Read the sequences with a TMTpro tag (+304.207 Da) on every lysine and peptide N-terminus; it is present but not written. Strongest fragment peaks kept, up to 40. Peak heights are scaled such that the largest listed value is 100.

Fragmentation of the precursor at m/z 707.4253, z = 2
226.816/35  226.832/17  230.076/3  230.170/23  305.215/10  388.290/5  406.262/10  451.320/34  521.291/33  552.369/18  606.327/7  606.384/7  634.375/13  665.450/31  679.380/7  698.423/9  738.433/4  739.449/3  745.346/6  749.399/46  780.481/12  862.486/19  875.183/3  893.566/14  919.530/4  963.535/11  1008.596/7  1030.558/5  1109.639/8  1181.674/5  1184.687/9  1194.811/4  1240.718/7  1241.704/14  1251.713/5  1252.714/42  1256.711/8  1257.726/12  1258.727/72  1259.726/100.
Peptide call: TDIDLTK (confidence 99%)
Molecular formula: C50[13C]14H110N10[15N]4O20 | Mass error: -0.8 ppm | Explained intensity: 40% | Bond coverage: 6 of 6 | Precursor neutral mass: 1412.836 Da | Order not fixed by the main ion series: none
Ions assigned: 305.215: whole tag, 406.262: b1+, 451.320: y1+, 521.291: b2+, 552.369: y2+, 606.384: a3+, 634.375: b3+, 665.450: y3+, 698.423: parent-H2O++, 749.399: b4+, 780.481: y4+, 862.486: b5+, 893.566: y5+, 963.535: b6+, 1008.596: y6+

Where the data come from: Enzyme used for proteolysis: trypsin. MS used: Orbitrap Fusion Lumos.